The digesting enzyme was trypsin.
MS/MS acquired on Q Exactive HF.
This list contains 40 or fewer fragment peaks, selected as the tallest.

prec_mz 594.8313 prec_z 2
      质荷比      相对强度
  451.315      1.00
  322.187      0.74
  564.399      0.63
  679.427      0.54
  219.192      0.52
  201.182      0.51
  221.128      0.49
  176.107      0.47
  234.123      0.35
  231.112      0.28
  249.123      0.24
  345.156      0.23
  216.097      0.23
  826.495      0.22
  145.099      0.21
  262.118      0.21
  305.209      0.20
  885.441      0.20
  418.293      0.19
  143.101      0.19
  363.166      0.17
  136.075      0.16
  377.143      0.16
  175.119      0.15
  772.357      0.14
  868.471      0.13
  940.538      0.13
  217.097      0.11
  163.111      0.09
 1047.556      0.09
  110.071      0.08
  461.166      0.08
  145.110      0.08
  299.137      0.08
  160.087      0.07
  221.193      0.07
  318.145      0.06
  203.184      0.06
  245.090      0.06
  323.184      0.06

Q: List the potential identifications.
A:
* FTNFDLK[iTRAQ8plex] (very high)

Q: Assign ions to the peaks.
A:
ion	m/z
y1 +K[iTRAQ8plex]	451.315
y2 +L	564.399
y3 +D	679.427
y4 +F	826.495
y5 +N	940.538
b2 +FT	249.123
b3 +N	363.166
b2-H2O	231.112
b3-H2O	345.156
a2	221.128
TN internal	216.097
NF-CO internal	234.123
NF internal	262.118
NFD internal	377.143
cleaved tag	305.209

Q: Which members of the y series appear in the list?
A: y1, y2, y3, y4 and y5.

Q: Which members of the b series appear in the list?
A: b2 and b3.